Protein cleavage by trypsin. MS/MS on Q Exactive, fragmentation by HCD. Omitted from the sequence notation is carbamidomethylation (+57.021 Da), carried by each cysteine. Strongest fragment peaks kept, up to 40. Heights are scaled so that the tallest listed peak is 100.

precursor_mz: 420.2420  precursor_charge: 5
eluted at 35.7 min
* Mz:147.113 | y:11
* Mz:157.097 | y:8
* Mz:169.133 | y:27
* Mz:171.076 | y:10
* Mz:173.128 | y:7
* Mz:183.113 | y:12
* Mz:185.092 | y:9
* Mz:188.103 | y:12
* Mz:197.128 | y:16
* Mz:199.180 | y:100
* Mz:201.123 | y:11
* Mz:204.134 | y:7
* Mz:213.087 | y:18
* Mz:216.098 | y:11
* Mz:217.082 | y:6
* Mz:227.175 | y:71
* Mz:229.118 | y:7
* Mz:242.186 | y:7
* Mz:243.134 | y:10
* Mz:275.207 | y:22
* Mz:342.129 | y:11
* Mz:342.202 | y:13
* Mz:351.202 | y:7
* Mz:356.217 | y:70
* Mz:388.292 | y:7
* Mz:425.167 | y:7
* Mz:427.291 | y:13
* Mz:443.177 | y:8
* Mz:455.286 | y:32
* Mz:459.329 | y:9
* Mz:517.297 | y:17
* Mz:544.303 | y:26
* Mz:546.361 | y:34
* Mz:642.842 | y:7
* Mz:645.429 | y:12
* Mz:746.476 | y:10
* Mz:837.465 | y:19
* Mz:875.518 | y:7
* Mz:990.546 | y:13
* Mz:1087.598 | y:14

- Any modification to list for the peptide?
  The answer is no.

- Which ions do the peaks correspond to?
  m/z 147.113: y1
m/z 157.097: internal GV
m/z 173.128: internal TV-CO
m/z 183.113: internal TV-H2O
m/z 185.092: internal PD-CO
m/z 188.103: internal NT-CO
m/z 199.180: a2
m/z 201.123: internal TV
m/z 213.087: internal PD
m/z 216.098: internal NT
m/z 227.175: b2
m/z 229.118: internal EV
m/z 242.186: internal IK
m/z 243.134: internal IE
m/z 275.207: y2
m/z 342.129: internal PDE
m/z 342.202: internal IEV
m/z 356.217: b3
m/z 388.292: y3
m/z 427.291: a4
m/z 443.177: internal TPDE
m/z 455.286: b4
m/z 459.329: y4
m/z 544.303: y10²⁺
m/z 546.361: y5
m/z 642.842: y12-H2O²⁺
m/z 645.429: y6
m/z 746.476: y7
m/z 875.518: y8
m/z 990.546: y9
m/z 1087.598: y10

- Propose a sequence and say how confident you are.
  {"LIEVIAGVNTPDETVSAIKK": 0.99}

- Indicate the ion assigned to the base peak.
  The signal at m/z 199.180 is annotated a2: the first 2 residues (LI), charge 1+, minus CO.

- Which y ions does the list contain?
  y1, y2, y3, y4, y5, y6, y7, y8, y9 and y10.

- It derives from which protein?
  3-hydroxybutyryl-CoA dehydrogenase (hbd, A0AAQ2UA55), residues 146 to 165; the same sequence is also encoded elsewhere (other genes: 1).

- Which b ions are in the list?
  b2, b3 and b4.